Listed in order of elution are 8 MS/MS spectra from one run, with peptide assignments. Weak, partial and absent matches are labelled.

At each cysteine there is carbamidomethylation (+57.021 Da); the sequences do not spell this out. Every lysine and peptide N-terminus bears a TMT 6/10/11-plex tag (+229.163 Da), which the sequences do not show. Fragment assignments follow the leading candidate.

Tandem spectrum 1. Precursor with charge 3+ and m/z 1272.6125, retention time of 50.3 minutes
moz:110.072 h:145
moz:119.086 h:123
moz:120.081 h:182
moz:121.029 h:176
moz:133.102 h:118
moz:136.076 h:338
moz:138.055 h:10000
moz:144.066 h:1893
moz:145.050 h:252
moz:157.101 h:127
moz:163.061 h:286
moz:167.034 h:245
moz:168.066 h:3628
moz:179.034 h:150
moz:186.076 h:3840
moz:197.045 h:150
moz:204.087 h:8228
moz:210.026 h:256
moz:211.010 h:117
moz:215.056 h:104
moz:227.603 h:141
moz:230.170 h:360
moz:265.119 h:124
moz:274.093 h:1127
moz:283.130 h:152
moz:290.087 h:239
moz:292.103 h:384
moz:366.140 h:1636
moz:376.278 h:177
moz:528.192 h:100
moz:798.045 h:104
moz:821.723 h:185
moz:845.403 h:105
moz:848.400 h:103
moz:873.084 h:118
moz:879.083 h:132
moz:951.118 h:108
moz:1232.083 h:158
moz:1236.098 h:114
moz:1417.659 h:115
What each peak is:
| m/z | ion |
|---|---|
| 110.072 | H immonium |
| 120.081 | F immonium |
| 136.076 | Y immonium |
| 230.170 | tag ion |
| 265.119 | y2-H2O |
| 283.130 | y2 |
| 848.400 | b13^2+ |
| 1232.083 | b22^2+ |
Proposed peptide: RAM[Oxidation]ANCQAAQGQYVHTGSSGAAATQSLFTASYTY selected as M+1 (confidence 60%)

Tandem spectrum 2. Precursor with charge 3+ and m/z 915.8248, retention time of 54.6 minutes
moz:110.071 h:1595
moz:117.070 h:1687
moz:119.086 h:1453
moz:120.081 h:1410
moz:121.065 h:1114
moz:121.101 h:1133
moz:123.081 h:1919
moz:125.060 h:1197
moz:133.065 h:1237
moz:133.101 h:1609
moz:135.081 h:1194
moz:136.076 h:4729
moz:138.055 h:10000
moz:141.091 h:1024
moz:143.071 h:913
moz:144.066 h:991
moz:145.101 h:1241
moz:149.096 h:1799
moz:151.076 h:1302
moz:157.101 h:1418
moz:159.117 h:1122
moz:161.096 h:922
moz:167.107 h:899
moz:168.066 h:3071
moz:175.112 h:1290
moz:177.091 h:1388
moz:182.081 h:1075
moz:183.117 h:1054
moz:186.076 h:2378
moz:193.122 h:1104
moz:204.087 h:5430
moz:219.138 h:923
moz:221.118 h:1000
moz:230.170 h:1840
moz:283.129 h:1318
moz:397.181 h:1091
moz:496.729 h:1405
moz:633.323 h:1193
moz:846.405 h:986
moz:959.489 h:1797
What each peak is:
| m/z | ion |
|---|---|
| 136.076 | Y immonium |
| 230.170 | tag ion |
| 846.405 | b6 |
| 959.489 | b7 |
Proposed peptide: EVSGN[Deamidated]ELIQTYTYEGVEAKR (confidence 45%)

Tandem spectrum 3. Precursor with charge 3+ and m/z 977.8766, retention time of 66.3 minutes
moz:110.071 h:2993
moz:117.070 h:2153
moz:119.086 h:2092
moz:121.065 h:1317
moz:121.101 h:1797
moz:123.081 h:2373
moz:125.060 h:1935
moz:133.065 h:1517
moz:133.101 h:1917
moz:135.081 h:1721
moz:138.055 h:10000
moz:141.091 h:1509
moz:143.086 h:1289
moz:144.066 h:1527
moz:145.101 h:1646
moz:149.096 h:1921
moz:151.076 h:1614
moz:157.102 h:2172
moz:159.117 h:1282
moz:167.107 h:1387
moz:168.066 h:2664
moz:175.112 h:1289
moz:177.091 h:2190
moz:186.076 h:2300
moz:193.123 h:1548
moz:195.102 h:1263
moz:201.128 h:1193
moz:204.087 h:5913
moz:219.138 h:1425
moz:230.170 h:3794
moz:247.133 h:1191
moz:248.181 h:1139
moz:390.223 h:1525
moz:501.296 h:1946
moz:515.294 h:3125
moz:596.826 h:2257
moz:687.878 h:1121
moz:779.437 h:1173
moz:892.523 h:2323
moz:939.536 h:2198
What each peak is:
| m/z | ion |
|---|---|
| 110.071 | H immonium |
| 230.170 | tag ion |
| 390.223 | b5^2+ |
| 515.294 | b7^2+ |
| 596.826 | b8^2+ |
| 687.878 | b10-H2O^2+ |
| 779.437 | b5 |
| 892.523 | b6 |
| 939.536 | y6 |
Proposed peptide: LGHNQLHYLSMGGLQISSFKLE selected as M+1 (confidence 55%)

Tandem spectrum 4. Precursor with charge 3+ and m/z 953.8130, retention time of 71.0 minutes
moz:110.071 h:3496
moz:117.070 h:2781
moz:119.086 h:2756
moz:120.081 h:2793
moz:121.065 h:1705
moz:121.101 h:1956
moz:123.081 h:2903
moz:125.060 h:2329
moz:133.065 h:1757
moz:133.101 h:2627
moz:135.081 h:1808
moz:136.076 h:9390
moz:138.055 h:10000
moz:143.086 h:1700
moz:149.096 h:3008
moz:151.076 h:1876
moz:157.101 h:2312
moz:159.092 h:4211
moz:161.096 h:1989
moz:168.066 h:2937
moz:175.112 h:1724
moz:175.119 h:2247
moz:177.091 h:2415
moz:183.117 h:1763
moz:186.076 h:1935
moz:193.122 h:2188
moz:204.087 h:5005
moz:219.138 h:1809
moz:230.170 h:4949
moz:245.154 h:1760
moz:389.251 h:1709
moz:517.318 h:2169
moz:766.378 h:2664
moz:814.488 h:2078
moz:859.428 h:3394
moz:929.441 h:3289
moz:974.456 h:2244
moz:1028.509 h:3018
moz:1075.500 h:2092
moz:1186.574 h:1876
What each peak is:
| m/z | ion |
|---|---|
| 136.076 | Y immonium |
| 159.092 | W immonium |
| 175.119 | y1 |
| 230.170 | tag ion |
| 389.251 | y3 |
| 766.378 | b4 |
| 859.428 | y8 |
| 929.441 | b5 |
| 974.456 | y9 |
| 1028.509 | b6 |
| 1075.500 | y10 |
| 1186.574 | b8 |
Proposed peptide: NYVCYVTGWGLLQTN[Deamidated]GNSPDTLR selected as M+1 (confidence 85%)
Source protein: Chymotrypsin-like elastase family member 2A (Cela2a, P05208)

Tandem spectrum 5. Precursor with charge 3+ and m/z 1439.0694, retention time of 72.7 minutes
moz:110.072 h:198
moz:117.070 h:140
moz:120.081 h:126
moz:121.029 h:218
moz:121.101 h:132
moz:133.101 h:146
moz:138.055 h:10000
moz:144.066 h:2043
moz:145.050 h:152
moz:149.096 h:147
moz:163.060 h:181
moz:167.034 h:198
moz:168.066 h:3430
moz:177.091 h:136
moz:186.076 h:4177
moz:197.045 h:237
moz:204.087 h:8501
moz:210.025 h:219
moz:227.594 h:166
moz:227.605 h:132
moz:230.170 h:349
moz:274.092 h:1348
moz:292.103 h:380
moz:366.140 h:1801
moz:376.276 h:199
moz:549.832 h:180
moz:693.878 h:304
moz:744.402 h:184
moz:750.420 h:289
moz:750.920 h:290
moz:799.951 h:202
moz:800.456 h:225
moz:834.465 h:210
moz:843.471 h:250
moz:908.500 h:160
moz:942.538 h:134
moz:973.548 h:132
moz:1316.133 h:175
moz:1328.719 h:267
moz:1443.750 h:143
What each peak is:
| m/z | ion |
|---|---|
| 120.081 | F immonium |
| 230.170 | tag ion |
| 549.832 | b6^2+ |
| 693.878 | b9^2+ |
| 744.402 | y8 |
| 750.420 | b10^2+ |
| 750.920 | b10^2+ M+1 |
| 799.951 | b11^2+ |
| 800.456 | b11^2+ M+1 |
| 834.465 | b12-H2O^2+ |
| 843.471 | y9 |
| 942.538 | y10 |
| 973.548 | b14^2+ |
| 1328.719 | y14 |
| 1443.750 | y15 |
Proposed peptide: LGKPEDCAGIVSFLCSEDASYIN[Deamidated]GETVVVGGGTPSRL selected as M+1 (confidence 90%)
Source protein: Dehydrogenase/reductase SDR family member 4 (Dhrs4, Q99LB2)

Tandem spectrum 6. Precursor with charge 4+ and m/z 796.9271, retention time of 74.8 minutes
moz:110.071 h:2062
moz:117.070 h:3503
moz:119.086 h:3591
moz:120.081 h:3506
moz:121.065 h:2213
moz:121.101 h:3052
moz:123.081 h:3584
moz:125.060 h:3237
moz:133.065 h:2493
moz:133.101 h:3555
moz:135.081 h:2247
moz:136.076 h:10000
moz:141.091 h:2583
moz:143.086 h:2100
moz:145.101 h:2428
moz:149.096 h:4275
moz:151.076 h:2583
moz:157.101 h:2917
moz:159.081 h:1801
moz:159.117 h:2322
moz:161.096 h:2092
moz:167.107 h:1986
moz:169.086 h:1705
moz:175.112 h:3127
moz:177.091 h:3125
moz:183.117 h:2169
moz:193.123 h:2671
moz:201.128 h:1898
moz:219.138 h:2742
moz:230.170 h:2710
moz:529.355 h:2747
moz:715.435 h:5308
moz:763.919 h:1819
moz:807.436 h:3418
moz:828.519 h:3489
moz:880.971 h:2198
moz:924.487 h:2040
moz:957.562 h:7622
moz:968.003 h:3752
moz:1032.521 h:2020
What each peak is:
| m/z | ion |
|---|---|
| 110.071 | H immonium |
| 120.081 | F immonium |
| 136.076 | Y immonium |
| 230.170 | tag ion |
| 529.355 | b3 |
| 715.435 | b4 |
| 763.919 | y11^2+ |
| 807.436 | y12^2+ |
| 828.519 | b5 |
| 880.971 | y13^2+ |
| 924.487 | y14^2+ |
| 957.562 | b6 |
| 968.003 | y15^2+ |
| 1032.521 | y16^2+ |
Proposed peptide: IVSWLEYESSFSGEEMQKVHALR selected as M+1 (confidence 90%)
Source protein: Peptidyl-prolyl cis-trans isomerase FKBP4 (Fkbp4, P30416)

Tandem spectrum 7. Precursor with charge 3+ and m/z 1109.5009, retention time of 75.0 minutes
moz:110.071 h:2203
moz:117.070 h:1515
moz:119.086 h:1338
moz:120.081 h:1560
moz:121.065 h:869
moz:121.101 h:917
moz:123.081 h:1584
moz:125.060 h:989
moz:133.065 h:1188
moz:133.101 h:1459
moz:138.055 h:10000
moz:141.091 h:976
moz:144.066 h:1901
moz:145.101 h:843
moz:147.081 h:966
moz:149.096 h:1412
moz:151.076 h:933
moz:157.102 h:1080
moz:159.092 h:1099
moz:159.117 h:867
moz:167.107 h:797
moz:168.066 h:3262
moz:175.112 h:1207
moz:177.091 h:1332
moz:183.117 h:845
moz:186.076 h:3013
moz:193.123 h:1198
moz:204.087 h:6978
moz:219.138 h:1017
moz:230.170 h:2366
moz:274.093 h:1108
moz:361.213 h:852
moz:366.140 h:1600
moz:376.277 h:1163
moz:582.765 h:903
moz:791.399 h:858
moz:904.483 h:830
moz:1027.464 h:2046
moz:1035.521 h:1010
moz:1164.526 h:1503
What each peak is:
| m/z | ion |
|---|---|
| 110.071 | H immonium |
| 120.081 | F immonium |
| 159.092 | W immonium |
| 230.170 | tag ion |
| 361.213 | b1 |
| 582.765 | y11^2+ |
| 791.399 | b5 |
| 904.483 | b6 |
| 1027.464 | y10 |
| 1035.521 | b7 |
| 1164.526 | y11 |
Proposed peptide: MPFGELMFESSSSCGWVHGVCFSASGSR selected as M+1 (confidence 60%)

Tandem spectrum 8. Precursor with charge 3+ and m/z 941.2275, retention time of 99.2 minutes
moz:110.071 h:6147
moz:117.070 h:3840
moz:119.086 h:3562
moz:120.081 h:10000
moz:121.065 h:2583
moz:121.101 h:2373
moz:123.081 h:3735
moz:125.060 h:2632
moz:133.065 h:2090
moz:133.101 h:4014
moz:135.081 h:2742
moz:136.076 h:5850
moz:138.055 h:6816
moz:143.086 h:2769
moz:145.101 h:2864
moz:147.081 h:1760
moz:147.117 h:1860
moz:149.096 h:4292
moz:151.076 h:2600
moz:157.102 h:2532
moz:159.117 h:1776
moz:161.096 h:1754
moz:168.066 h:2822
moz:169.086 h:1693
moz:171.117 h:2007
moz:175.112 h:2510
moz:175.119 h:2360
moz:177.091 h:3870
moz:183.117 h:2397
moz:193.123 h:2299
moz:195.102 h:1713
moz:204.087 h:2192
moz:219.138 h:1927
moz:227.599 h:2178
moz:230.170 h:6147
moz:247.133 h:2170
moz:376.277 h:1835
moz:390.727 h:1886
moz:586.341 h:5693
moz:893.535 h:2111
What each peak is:
| m/z | ion |
|---|---|
| 120.081 | F immonium |
| 175.119 | y1 |
| 230.170 | tag ion |
| 586.341 | b4 |
| 893.535 | b7 |
Proposed peptide: AVGEPPLFLASSIFFAIKDAIR selected as M+1 (confidence 60%)

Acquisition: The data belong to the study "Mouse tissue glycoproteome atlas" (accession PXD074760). Organism of origin: Mus musculus. RIPA lysis, acetone precipitation, reduction/alkylation, trypsin digestion, TMT11plex labelling per tissue (5 male, 5 female, pooled reference), ZIC-HILIC glycopeptide enrichment; nanoLC on Aurora column, Orbitrap Exploris 240, positive DDA, stepped HCD for glycopeptides. Experimental condition: strain: C57BL/6N; material: small intestine; extract: glycopeptide enriched (ZIC-HILIC); sex: 5 male and 5 female mice plus pooled reference in one TMT set. Proteolytic enzyme: trypsin. Acquisition: HCD on Orbitrap Exploris 240.